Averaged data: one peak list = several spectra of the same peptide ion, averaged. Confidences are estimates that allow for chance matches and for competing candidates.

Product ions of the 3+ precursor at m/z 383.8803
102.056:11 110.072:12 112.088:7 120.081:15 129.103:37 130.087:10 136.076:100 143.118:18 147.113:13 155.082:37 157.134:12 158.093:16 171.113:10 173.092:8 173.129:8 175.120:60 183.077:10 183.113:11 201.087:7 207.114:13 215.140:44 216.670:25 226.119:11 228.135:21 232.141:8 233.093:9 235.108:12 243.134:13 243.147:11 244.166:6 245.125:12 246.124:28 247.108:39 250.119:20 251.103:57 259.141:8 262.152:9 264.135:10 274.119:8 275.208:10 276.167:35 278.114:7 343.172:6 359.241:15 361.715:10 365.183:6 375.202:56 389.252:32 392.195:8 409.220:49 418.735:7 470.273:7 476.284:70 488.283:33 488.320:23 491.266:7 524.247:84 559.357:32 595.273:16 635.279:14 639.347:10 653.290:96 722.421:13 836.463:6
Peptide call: EALNYAVNKK
Chance of being right: 0.99
Not ruled out: none found
PTMs: none
Chemical formula: C51H84N14O16
Backbone bonds with an ion: 8 of 9
Taxon: Escherichia coli
Annotation:
| m/z | ion |
|---|---|
| 102.056 | a1 |
| 129.103 | y1-18 |
| 130.087 | y1-17 |
| 136.076 | Imm-Y |
| 147.113 | y1 |
| 173.092 | a2 |
| 183.077 | b2-18 |
| 201.087 | b2 |
| 275.208 | y2 |
| 361.715 | y6^2 |
| 389.252 | y3 |
| 418.735 | y7^2 |
| 488.320 | y4 |
| 559.357 | y5 |
| 722.421 | y6 |
| 836.463 | y7 |

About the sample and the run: The sample material stems from Escherichia coli. Fragmentation type: HCD.